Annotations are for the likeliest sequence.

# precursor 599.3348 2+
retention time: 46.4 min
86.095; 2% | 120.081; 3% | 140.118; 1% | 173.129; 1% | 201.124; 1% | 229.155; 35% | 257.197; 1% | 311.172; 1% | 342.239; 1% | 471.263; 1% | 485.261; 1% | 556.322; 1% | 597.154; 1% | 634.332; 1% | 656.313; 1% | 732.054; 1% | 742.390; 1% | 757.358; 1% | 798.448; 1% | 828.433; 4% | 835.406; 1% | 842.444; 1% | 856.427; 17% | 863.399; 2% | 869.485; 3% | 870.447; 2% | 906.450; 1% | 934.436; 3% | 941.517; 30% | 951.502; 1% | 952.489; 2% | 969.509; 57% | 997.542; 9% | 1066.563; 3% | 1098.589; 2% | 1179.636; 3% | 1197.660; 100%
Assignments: 229.155 [y2], 342.239 [y3], 798.448 [y7], 869.485 [y8], 997.542 [y9], 1098.589 [y10], 201.124 [b2], 556.322 [b5], 742.390 [b7], 856.427 [b8], 969.509 [b9], 485.261 [b9++], 1066.563 [b10], 311.172 [b3-H2O], 951.502 [b9-H2O], 952.489 [b9-NH3], 173.129 [a2], 828.433 [a8], 941.517 [a9], 1197.660 [p], 86.095 [imm(L/I)]
Rank 1: VTQAREGNLPL, probability 0.99
Modified residues: none | Calculated monoisotopic mass: 1196.6513 Da | Error: +3.1 ppm | Explained intensity: 91% | Bond coverage: 9 of 10 | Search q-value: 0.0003 | Source protein: Vasorin (VASN, Q6EMK4) | Position in protein: 566-576 | Protein's organism: Homo sapiens | Measured neutral mass: 1196.655 Da | Order not fixed by the main ion series: E6-G7

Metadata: The sample comes from Homo sapiens. Sample details: run type: fraction series; strain: SK-N-MC expressing HLA-A*02:01; material: cells; health: Ewing sarcoma; treatment: untreated; extract: HLA class I peptides (bb7.2 immunoprecipitation); fraction: 7. A protease was not used on the sample before the peptides were measured. Data were collected on Orbitrap Fusion.